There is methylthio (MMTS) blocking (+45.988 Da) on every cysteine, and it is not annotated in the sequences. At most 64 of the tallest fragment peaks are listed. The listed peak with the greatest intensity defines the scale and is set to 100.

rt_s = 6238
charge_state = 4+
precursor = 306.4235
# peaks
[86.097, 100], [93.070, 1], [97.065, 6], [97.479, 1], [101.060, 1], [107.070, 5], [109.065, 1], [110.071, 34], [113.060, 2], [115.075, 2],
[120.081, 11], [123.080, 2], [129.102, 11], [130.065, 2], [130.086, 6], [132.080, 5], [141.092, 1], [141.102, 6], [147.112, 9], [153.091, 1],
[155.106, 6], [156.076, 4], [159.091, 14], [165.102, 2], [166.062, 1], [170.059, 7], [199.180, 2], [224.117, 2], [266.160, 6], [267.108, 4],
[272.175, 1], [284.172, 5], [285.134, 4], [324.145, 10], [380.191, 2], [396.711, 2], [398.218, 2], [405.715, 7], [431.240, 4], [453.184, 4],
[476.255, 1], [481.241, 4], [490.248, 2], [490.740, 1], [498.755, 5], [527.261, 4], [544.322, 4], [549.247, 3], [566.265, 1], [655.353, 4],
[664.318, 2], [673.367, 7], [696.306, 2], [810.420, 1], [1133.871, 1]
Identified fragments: 147.112 y1 +K, 284.172 y2 +H, 431.240 y3 +F, 544.322 y4 +L, 673.367 y5 +E, 810.420 y6 +H, 405.715 y6^2+, 498.755 y7^2+ +W, 129.102 y1-H2O, 130.086 y1-NH3, 266.160 y2-H2O, 655.353 y5-H2O, 396.711 y6-H2O^2+, 490.248 y7-NH3^2+, 199.180 a2, 267.108 internal HE, 285.134 internal FH, 324.145 internal WH, 380.191 internal HEL, 398.218 internal LFH, 453.184 internal WHE, 527.261 internal HELF, 86.097 imm L/I, 110.071 imm H, 120.081 imm F, 159.091 imm W
Sequences that fit:
#1 ILWHELFHK: firm
Precursor mass error: -0.8 ppm
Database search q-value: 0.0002
Species: Saccharomyces cerevisiae
Order not fixed by the main ion series: none

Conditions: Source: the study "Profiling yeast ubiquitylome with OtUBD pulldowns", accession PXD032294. Organism of origin: Saccharomyces cerevisiae. Recorded for this sample: material: whole cell lysate, affinity pulldown eluate; medium: YPD; time: mid-exponential phase. Proteins were subjected to digestion with trypsin. Spectra were acquired on Q Exactive.